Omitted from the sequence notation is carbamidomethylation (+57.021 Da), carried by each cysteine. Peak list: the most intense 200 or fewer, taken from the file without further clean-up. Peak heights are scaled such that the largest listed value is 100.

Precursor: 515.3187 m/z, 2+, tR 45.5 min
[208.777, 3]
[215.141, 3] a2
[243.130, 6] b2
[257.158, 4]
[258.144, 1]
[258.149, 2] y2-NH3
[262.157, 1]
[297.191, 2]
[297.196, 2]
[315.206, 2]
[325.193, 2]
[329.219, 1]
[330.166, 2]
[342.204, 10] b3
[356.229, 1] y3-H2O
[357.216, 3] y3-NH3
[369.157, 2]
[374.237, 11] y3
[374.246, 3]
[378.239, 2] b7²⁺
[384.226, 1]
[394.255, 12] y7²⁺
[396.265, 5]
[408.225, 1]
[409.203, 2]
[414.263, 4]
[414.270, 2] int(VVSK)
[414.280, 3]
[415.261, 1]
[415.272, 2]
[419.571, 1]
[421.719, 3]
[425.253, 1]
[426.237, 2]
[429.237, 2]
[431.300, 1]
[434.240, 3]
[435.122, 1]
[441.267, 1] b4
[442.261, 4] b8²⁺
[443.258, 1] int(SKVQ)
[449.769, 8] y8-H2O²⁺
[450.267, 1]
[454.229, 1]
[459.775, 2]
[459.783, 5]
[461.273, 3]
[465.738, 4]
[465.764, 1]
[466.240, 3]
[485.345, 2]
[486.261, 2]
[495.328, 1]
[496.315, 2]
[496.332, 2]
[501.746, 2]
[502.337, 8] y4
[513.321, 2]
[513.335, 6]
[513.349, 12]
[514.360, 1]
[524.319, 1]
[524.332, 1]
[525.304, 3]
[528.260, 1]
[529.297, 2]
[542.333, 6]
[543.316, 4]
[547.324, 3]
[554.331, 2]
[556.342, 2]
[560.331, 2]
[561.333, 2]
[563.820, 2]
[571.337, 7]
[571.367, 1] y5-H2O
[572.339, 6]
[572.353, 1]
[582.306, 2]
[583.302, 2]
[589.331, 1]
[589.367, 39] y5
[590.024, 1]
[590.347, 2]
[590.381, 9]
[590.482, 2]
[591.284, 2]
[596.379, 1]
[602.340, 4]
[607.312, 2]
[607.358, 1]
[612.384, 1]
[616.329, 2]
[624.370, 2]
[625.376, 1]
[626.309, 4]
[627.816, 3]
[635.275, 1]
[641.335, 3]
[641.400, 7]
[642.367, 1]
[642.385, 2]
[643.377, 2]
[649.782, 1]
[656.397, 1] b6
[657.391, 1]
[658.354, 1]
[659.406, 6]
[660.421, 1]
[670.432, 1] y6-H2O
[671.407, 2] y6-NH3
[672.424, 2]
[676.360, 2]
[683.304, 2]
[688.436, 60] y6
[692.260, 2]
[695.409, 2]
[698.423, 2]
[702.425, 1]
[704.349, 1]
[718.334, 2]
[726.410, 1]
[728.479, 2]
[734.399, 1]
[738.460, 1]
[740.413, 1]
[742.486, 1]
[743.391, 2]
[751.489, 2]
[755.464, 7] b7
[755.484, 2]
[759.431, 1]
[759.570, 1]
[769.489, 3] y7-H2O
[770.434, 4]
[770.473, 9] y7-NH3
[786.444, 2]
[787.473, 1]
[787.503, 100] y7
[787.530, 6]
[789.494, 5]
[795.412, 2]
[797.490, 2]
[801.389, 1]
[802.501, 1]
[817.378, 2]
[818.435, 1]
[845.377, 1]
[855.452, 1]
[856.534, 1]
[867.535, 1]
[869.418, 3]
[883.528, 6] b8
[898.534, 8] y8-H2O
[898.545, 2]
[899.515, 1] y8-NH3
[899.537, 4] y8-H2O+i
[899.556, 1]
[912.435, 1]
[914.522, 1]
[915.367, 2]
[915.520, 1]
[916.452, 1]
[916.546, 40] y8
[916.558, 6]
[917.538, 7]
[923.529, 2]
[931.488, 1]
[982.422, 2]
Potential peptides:
- LEVVSKVQK	almost certain, 99%
Mods: none
Theoretical neutral mass: 1028.6230 Da
Error: -0.1 ppm
Backbone bonds with an ion: 8 of 8

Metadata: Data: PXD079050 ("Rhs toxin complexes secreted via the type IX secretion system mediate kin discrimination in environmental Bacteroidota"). The biological source of the sample is Chryseobacterium nematophagum. The sample: material: culture supernatant (secreted proteins); genotype: wild type; time: overnight culture; extract: TCA precipitation. Proteolysis was carried out with trypsin. Instrument of acquisition: timsTOF HT.